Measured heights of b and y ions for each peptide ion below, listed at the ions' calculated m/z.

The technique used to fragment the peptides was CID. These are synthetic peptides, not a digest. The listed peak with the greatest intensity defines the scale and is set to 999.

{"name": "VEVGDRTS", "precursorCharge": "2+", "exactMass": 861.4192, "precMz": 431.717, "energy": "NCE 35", "masses": [229.118, 317.661, 328.187, 363.199, 379.196, 382.183, 385.208, 478.226, 535.247, 634.315, 656.336, 757.384, 763.358], "heights": [649, 60, 160, 10, 90, 20, 20, 30, 420, 999, 20, 10, 30], "assignment": ["b2", "y6++", "b3", "y3", "b7++", "y7++", "b4", "y4", "y5", "y6", "b6", "b7", "y7"]}

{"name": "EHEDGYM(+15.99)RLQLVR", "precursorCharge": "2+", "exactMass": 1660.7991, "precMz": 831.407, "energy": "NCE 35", "masses": [511.178, 576.321, 628.414, 633.835, 698.356, 766.886, 1151.635, 1487.695], "heights": [77, 999, 38, 154, 77, 538, 154, 38], "assignment": ["b4", "y9++", "y5", "y10++", "y11++", "y12++", "y9", "b12"]}

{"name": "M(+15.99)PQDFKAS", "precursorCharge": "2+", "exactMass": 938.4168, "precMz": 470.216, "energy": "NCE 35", "masses": [177.087, 245.095, 305.182, 348.172, 373.154, 382.176, 396.698, 417.694, 452.250, 488.181, 567.277, 635.249, 695.336, 763.344, 792.389, 834.381], "heights": [176, 176, 147, 264, 118, 118, 147, 823, 999, 235, 323, 176, 353, 235, 118, 88], "assignment": ["y2", "b2", "y3", "y6++", "b3", "b6++", "y7++", "b7++", "y4", "b4", "y5", "b5", "y6", "b6", "y7", "b7"]}

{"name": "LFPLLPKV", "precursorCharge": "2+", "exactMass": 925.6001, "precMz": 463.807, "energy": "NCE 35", "masses": [261.160, 333.731, 343.234, 358.213, 405.268, 407.265, 456.318, 569.402, 584.381, 666.455, 809.528], "heights": [320, 999, 30, 20, 70, 20, 20, 10, 40, 659, 20], "assignment": ["b2", "y6++", "y3", "b3", "b7++", "y7++", "y4", "y5", "b5", "y6", "b7"]}

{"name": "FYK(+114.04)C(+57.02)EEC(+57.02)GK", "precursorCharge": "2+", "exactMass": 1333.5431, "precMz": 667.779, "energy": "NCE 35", "masses": [204.134, 311.139, 357.157, 364.165, 486.200, 493.208, 512.713, 553.277, 566.215, 594.726, 622.250, 713.308, 782.281, 842.350, 971.393, 1024.419, 1131.423, 1187.482, 1188.445], "heights": [20, 50, 40, 220, 10, 130, 999, 789, 30, 430, 230, 60, 769, 70, 120, 480, 70, 30, 70], "assignment": ["y2", "b2", "b4++", "y3", "b6++", "y4", "y7++", "b3", "b7++", "b8++", "y5", "b4", "y6", "b5", "b6", "y7", "b7", "y8", "b8"]}

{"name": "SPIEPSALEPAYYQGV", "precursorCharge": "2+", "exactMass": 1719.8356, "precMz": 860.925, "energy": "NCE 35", "masses": [298.176, 303.166, 427.219, 466.230, 524.271, 611.304, 629.293, 682.341, 700.330, 795.425, 797.383, 924.467, 926.425, 1021.520, 1039.510, 1092.557, 1110.547, 1255.620, 1294.631, 1418.684, 1423.674], "heights": [20, 20, 110, 90, 10, 60, 70, 60, 150, 310, 999, 759, 430, 20, 50, 80, 20, 350, 90, 30, 20], "assignment": ["b3", "y3", "b4", "y4", "b5", "b6", "y5", "b7", "y6", "b8", "y7", "b9", "y8", "b10", "y9", "b11", "y10", "b12", "y12", "b13", "y13"]}

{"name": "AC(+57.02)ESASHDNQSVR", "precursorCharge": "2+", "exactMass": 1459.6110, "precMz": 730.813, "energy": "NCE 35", "masses": [232.075, 274.187, 359.678, 361.118, 372.142, 428.207, 429.656, 448.150, 471.723, 486.677, 489.278, 507.242, 519.187, 550.707, 594.223, 603.321, 606.219, 615.279, 643.757, 695.294, 718.348, 743.278, 855.407, 858.305, 942.439, 972.348, 1013.476, 1100.406, 1187.438, 1229.551, 1286.507], "heights": [90, 70, 60, 160, 20, 180, 30, 80, 50, 30, 140, 90, 70, 450, 50, 659, 230, 220, 70, 350, 589, 70, 709, 290, 999, 130, 300, 589, 20, 200, 160], "assignment": ["b2", "y2", "y6++", "b3", "b7++", "y7++", "b8++", "b4", "y8++", "b9++", "y4", "y9++", "b5", "b10++", "b11++", "y5", "b6", "y11++", "b12++", "y12++", "y6", "b7", "y7", "b8", "y8", "b9", "y9", "b10", "b11", "y11", "b12"]}

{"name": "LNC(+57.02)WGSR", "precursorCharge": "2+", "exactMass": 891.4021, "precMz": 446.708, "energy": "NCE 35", "masses": [175.119, 228.134, 262.151, 319.172, 333.145, 388.165, 390.166, 505.252, 574.244, 631.266, 665.282, 779.325], "heights": [40, 330, 90, 500, 190, 270, 200, 450, 60, 30, 999, 140], "assignment": ["y1", "b2", "y2", "y3", "y5++", "b3", "y6++", "y4", "b4", "b5", "y5", "y6"]}

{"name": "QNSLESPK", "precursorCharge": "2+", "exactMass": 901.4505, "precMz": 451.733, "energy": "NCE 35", "masses": [243.109, 244.166, 330.141, 331.198, 387.703, 443.225, 460.240, 572.267, 573.324, 660.356], "heights": [28, 55, 28, 222, 28, 999, 111, 28, 42, 55], "assignment": ["b2", "y2", "b3", "y3", "y7++", "b4", "y4", "b5", "y5", "y6"]}

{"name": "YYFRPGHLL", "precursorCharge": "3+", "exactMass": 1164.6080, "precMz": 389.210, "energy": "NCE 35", "masses": [245.186, 315.655, 327.134, 346.714, 364.182, 420.248, 461.222, 501.780, 517.764, 536.319], "heights": [20, 30, 90, 20, 10, 999, 50, 480, 50, 50], "assignment": ["y2", "b4++", "b2", "y6++", "b5++", "y7++", "b7++", "y8++", "b8++", "y5"]}

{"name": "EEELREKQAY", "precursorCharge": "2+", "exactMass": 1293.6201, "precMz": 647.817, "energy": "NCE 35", "masses": [253.118, 381.177, 388.135, 454.253, 457.733, 509.272, 518.775, 521.762, 557.280, 583.296, 657.320, 786.363, 794.416, 907.500, 914.458, 1036.542, 1042.516], "heights": [176, 176, 59, 176, 176, 294, 588, 999, 940, 353, 176, 294, 235, 235, 940, 176, 176], "assignment": ["y2", "y3", "b3", "y7++", "b7++", "y4", "y8++", "b8++", "b9++", "y9++", "b5", "b6", "y6", "y7", "b7", "y8", "b8"]}

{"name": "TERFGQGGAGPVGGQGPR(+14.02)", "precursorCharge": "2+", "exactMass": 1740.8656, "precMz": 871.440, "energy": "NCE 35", "masses": [343.209, 387.199, 455.249, 471.267, 481.228, 512.270, 528.289, 534.267, 585.310, 591.289, 678.344, 684.379, 719.347, 728.850, 756.395, 776.369, 777.376, 781.432, 820.916, 833.390, 838.453, 904.427, 909.490, 961.449, 966.512, 1023.533, 1151.592, 1157.570, 1208.613, 1214.591, 1271.613, 1355.682, 1399.671, 1456.693, 1553.745], "heights": [40, 40, 10, 10, 10, 20, 30, 30, 130, 40, 20, 30, 90, 30, 999, 50, 20, 120, 100, 70, 500, 100, 90, 70, 120, 230, 40, 150, 150, 70, 70, 140, 140, 110, 20], "assignment": ["y3", "b3", "y10++", "y4", "b10++", "y12++", "y5", "b4", "y6", "b5", "y15++", "y7", "b6", "b16++", "y16++", "b7", "b17++", "y8", "y17++", "b8", "y9", "b9", "y10", "b10", "y11", "y12", "y13", "b12", "y14", "b13", "b14", "y15", "b15", "b16", "b17"]}